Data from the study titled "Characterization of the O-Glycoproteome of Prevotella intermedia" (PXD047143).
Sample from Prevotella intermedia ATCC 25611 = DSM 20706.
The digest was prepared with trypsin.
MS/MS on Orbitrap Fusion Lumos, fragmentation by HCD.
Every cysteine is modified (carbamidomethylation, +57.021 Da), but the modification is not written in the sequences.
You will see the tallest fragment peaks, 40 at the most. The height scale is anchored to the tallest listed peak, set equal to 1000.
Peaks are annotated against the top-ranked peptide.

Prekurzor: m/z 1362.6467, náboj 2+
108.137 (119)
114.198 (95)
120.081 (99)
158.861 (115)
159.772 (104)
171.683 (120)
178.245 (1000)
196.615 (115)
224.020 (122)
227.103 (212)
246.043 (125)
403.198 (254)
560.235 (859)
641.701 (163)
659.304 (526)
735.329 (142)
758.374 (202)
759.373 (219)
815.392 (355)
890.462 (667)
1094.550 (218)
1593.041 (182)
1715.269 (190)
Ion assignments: 890.462 is y8, 1094.550 is y10 +GF, 227.103 is b2 +(+26)-EA, 560.235 is b5 +GFE, 659.304 is b6 +V, 758.374 is b7 +V, 815.392 is b8 +G, 120.081 is Imm-F
Peptide matches:
  (+26)-EAGFEVVGMVASYTYGFPVAEEAFK [possible, 40%]
  another sequence or form [possible, 60%]
Observed mass: 2723.279 Da